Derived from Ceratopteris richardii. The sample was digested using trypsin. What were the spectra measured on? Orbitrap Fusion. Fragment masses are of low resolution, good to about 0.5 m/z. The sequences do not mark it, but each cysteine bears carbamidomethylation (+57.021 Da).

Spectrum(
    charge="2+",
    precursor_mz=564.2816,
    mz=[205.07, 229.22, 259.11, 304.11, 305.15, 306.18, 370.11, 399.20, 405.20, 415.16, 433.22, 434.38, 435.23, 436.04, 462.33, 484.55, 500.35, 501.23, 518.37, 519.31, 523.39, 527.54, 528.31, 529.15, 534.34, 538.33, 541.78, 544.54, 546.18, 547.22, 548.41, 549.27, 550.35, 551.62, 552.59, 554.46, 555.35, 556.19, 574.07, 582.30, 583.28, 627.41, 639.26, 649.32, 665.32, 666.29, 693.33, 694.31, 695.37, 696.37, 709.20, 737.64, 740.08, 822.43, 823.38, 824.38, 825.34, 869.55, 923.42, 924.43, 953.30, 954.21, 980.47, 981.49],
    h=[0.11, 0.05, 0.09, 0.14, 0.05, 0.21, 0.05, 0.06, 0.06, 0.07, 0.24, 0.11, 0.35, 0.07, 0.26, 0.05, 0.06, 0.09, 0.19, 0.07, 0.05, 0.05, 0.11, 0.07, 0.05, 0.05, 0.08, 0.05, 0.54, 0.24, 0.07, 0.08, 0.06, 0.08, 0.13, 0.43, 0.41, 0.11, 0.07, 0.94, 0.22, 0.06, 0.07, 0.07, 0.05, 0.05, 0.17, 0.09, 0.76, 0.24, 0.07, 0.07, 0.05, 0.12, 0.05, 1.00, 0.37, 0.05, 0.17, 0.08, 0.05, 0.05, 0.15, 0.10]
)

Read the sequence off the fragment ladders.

Precursor at m/z 564.2816 and 2+, hence neutral mass 1126.549 Da.

For the y series, read from the C-terminus and start from water plus a proton (19.018):
y2 306.18: +287.16 = a gap, perhaps M + R, or T + W
y3 435.23: +129.05 = E
y4 582.30: +147.07 = F
y5 695.37: +113.07 = L/I
y6 824.38: +129.01 = E
y7 923.42: +99.04 = V
y8 980.47: +57.05 = G
Delta mass, final y ion to intact peptide (MH+): 147.09 = F

b ions: N-terminus first, starting mass one proton (1.007):
b2 205.07: +204.06 = a gap, perhaps F + G, or G + M(+15.99)
b3 304.11: +99.04 = V
b4 433.22: +129.11 = E
b5 546.18: +112.96 = L/I
b6 693.33: +147.15 = F
b7 822.43: +129.10 = E
b8 953.30: +130.87 = M
Taking water and the last b ion from MH+ leaves 156.25 = R

Match = FGVELFEMR, mass (calc.) = 1126.548 Da. The ladders do not distinguish L from I.

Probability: 99%
Fragment annotation:
205.07,b_2
304.11,b_3
306.18,y_2
405.20,a_4
415.16,b_4-H2O
433.22,b_4
435.23,y_3
436.04,y_3 isotope
462.33,y_7++
528.31,b_5-H2O
546.18,b_5
547.22,b_5 isotope
582.30,y_4
583.28,y_4 isotope
665.32,a_6
693.33,b_6
694.31,b_6 isotope
695.37,y_5
696.37,y_5 isotope
822.43,b_7
823.38,b_7 isotope
824.38,y_6
825.34,y_6 isotope
923.42,y_7
924.43,y_7 isotope
953.30,b_8
980.47,y_8
981.49,y_8 isotope